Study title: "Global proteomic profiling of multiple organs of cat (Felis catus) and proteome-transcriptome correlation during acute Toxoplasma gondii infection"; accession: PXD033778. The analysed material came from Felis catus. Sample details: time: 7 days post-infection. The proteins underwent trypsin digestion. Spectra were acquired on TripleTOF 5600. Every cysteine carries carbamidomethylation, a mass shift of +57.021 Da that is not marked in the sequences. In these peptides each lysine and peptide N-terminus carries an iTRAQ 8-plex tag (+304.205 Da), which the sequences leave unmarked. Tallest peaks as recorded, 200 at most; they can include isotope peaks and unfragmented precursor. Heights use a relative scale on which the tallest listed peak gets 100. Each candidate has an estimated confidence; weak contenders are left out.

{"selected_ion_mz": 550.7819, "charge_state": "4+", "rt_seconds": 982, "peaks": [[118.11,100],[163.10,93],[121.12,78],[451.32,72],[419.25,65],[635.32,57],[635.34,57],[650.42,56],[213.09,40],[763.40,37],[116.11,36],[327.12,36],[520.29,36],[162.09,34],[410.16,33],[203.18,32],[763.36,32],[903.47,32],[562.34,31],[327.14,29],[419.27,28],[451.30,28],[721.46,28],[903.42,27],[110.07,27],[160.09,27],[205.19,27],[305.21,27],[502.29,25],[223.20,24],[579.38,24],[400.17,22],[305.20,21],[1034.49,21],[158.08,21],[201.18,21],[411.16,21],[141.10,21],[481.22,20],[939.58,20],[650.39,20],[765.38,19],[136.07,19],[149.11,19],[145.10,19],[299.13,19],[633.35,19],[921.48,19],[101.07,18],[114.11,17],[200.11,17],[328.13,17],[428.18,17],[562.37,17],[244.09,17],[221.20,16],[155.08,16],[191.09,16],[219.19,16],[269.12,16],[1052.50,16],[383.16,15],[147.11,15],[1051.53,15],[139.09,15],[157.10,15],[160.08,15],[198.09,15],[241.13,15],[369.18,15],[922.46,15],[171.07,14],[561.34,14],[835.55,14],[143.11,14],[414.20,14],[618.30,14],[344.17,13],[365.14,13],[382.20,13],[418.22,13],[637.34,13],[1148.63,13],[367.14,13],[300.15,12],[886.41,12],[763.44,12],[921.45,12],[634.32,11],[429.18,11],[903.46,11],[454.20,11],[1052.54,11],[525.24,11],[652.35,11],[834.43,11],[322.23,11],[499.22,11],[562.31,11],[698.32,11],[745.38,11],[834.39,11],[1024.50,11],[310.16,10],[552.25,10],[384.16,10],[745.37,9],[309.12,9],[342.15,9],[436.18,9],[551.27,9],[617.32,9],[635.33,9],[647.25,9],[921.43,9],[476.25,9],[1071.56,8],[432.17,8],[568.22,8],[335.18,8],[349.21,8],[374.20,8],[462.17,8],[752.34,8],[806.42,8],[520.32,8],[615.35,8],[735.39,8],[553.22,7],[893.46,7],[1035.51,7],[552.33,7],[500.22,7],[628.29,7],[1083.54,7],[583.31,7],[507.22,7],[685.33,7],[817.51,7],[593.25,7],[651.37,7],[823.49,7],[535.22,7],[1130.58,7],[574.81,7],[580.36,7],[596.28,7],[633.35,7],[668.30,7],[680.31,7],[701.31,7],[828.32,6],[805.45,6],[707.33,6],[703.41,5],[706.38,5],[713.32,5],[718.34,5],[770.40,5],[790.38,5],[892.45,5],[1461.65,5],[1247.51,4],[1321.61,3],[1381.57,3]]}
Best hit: NTDQASMPDNTAAQK
Confidence in the match: 99%
Calculated monoisotopic mass: 2199.1051 Da
Share of listed intensity explained: 28%
Bond coverage: 11 of 14
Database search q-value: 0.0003
Measured neutral mass: 2199.098 Da
Peak annotations: 114.11 is reporter | 116.11 is reporter | 118.11 is reporter | 121.12 is reporter | 419.25 is b1+ | 428.18 is int. PDNT | 451.32 is y1+ | 499.22 is int. PDNTA | 502.29 is b2-H2O+ | 520.32 is b2+ | 562.34 is y2-NH3+ | 574.81 is y8++ | 579.38 is y2+ | 617.32 is b3-H2O+ | 618.30 is b3-NH3+ | 635.34 is b3+ | 650.42 is y3+ | 721.46 is y4+ | 745.38 is b4-H2O+ | 763.40 is b4+ | 834.43 is b5+ | 893.46 is a6+ | 903.46 is b6-H2O+ | 921.45 is b6+ | 1034.49 is b7-H2O+ | 1052.50 is b7+ | 1148.63 is y8+ | 1461.65 is b11-H2O+